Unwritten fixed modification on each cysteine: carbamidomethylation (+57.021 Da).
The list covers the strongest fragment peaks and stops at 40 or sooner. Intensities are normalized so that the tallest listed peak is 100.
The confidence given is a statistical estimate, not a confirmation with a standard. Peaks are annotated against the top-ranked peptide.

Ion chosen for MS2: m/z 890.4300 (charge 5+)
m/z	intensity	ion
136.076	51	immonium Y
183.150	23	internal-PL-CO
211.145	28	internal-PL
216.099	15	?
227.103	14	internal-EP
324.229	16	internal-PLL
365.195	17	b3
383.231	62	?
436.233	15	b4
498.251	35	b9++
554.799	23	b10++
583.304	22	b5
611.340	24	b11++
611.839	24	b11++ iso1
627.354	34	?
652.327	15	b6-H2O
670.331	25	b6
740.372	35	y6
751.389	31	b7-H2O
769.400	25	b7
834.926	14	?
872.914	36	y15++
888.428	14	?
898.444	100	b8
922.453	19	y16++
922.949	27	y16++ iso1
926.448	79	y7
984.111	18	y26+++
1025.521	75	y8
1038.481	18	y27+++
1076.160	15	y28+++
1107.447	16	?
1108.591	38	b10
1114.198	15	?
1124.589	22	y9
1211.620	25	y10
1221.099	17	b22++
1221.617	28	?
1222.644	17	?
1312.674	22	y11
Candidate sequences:
* NLHAFSVEPLLIYPTHYTGDDGYVSDTETSVVWNNEHVK via the M+1 peak (90%)
PTMs: none | Elemental formula: C201H292N50O65 | Protein: Procollagen galactosyltransferase 1 (COLGALT1, Q8NBJ5) | Species: Homo sapiens | Neutral mass: 4447.114 Da (M+1 peak) | Order taken from the database: N1-H3, P14-G22, S25-E28, N34-K39

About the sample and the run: The sample was taken from Homo sapiens. Peptides were produced with trypsin as the protease. Fragmented using HCD.